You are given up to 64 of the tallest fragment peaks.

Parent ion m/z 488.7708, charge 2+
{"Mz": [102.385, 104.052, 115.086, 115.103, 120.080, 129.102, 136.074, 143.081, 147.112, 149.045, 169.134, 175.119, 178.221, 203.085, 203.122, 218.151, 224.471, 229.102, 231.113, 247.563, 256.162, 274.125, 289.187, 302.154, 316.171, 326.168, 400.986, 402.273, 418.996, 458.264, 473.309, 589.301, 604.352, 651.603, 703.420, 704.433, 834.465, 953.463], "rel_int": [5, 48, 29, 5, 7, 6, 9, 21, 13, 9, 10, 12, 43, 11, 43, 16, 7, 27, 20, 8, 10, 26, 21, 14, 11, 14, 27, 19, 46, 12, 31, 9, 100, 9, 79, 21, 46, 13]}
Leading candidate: AAMVMALAAK, secure, 99%
Theoretical neutral mass: 975.5245 Da | Error: +2.6 ppm | Measured neutral mass: 975.527 Da
Fragment assignments: [(604.352, "y6"), (703.420, "y7"), (104.052, "immonium M"), (834.465, "y8"), (473.309, "y5"), (115.086, "a2"), (274.125, "b3"), (143.081, "b2"), (289.187, "y3"), (402.273, "y4"), (218.151, "y2"), (302.154, "int(AMV)"), (147.112, "y1"), (316.171, "int(MAL)"), (203.085, "int(AM)"), (129.102, "y1-H2O")]

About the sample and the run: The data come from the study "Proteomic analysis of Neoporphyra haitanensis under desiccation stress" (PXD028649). Sample organism: Pyropia haitanensis. Sample details: material: thalli; treatment: hydrated (control). The sample was digested using trypsin. Data were collected with HCD fragmentation on Orbitrap Fusion Lumos.